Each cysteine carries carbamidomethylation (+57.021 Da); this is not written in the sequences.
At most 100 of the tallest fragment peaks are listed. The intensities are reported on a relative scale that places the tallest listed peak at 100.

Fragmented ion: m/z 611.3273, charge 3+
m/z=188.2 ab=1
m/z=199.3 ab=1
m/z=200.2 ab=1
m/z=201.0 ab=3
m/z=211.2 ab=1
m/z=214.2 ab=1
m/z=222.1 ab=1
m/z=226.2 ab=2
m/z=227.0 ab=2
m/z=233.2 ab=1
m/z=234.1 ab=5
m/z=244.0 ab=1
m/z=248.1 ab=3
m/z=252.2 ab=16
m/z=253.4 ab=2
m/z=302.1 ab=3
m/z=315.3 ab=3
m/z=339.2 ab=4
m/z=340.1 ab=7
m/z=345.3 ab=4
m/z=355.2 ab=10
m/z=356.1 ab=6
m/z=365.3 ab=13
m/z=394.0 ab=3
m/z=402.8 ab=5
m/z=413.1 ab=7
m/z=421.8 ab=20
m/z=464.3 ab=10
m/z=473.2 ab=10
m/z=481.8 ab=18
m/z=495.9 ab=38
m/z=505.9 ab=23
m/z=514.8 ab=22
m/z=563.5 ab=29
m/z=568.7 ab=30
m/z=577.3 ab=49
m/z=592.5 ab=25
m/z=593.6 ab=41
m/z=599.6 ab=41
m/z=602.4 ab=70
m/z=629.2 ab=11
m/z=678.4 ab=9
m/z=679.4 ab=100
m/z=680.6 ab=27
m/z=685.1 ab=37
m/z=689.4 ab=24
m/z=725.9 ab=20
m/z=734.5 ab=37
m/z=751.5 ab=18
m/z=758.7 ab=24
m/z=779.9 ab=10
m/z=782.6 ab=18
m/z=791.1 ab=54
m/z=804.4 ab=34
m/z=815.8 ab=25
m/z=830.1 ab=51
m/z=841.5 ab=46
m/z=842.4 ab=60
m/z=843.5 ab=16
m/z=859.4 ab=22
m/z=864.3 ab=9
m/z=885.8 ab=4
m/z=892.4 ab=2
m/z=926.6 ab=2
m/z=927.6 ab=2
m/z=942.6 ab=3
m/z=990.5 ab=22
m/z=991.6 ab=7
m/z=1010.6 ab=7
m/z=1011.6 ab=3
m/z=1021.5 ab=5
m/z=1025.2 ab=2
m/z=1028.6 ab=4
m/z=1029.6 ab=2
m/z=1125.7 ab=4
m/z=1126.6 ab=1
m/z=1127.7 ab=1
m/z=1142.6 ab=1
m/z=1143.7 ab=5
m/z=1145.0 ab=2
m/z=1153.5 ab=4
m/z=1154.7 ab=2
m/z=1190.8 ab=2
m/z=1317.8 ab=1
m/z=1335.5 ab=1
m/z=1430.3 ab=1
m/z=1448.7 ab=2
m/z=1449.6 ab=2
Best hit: K(+4.03)EENLADWYSQVITK(+4.03) (prob. 99%)
Mods: a SILAC label on K1 and a SILAC label on K15; Elemental formula: C82H118[2H]8N20O27; Calculated monoisotopic mass: 1830.9603 Da; Error: -0.1 ppm; Matched intensity: 58%; Backbone bonds with an ion: 9 of 14; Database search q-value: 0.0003; Protein match: Bifunctional glutamate/proline--tRNA ligase (EPRS1, P07814); Protein positions: 1020-1034; Species: Homo sapiens; Residues the ladder does not order: K1-A6
Explained peaks:
679.4	y6
842.4	y7
791.1	b13++
577.3	b9++
841.5	b14++
495.9	b8++
734.5	b12++
685.1	b11++
804.4	b7
563.5	y9-H2O++
680.6	y6 isotope
592.5	y5
689.4	b6
505.9	y8-H2O++
990.5	b8
514.8	y8++
421.8	y7++
252.2	y2
843.5	y7 isotope
365.3	y3
464.3	y4
991.6	b8 isotope
1010.6	y8-H2O
402.8	b7++
1143.7	y9
345.3	b6++
1028.6	y8
1153.5	b9
1011.6	y8-H2O isotope
1029.6	y8 isotope

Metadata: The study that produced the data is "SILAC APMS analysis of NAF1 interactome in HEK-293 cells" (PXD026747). Sample from Homo sapiens. Affinity purification of GFP-tagged H/ACA RNP proteins (NAF1, NHP2, GAR1) from inducible HEK293 cells with SILAC labelling against control cells without the tagged protein. The aim is to map the interactome and the assembly intermediates of box H/ACA RNPs. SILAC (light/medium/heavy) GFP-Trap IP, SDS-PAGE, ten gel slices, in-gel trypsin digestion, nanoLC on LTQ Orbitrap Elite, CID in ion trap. Sample conditions: strain: Flp-In T-REx 293; material: cells; time: 3 h induction. The peptides come from proteins digested with trypsin. Note that the instrument was LTQ Orbitrap Elite. Low-resolution MS/MS; allow 0.5 m/z on fragment masses.